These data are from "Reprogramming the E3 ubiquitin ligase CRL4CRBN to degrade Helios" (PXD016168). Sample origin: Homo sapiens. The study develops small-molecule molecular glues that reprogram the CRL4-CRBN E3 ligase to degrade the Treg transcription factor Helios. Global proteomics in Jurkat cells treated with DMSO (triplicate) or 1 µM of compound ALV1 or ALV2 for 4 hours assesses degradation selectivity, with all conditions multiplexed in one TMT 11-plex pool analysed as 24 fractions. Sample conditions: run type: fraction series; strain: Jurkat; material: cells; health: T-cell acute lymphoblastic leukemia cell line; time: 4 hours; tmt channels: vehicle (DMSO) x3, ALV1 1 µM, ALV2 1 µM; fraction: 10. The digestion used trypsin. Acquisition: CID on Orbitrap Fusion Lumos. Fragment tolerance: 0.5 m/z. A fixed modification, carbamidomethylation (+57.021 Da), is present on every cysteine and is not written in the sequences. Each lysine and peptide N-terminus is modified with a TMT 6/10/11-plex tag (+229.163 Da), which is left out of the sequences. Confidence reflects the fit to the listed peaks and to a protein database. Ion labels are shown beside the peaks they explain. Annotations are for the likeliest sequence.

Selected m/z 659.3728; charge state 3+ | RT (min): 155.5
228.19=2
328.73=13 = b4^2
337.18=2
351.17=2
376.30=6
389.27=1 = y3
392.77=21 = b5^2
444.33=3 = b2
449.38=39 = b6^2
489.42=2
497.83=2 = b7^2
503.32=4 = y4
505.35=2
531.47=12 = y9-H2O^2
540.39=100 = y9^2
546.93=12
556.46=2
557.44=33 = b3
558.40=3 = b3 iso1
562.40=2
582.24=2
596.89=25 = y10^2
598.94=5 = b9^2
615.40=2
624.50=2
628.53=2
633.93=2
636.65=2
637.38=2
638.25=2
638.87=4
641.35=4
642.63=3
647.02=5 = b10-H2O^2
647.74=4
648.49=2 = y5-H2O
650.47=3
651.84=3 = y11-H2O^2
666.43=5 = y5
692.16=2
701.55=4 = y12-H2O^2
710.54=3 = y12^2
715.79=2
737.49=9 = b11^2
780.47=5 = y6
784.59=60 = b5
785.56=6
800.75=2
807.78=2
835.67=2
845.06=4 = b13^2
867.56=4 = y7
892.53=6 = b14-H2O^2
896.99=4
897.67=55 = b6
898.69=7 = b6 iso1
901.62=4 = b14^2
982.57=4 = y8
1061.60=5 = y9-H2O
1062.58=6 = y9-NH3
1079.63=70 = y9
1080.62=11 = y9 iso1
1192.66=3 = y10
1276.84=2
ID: TLLVQLPDSNYNTLR, probability 99%
PTMs: only the fixed ones | Calculated monoisotopic mass: 1975.0941 Da | Mass error: +1.2 ppm | Intensity explained: 86% | Cleavages seen: 13 of 14 | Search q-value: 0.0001 | Source protein: GEM-interacting protein (GMIP, Q9P107) | Location: 673-687 | Taxon: Homo sapiens | Neutral mass: 1975.097 Da | Residues whose order the peaks leave open: T1-L2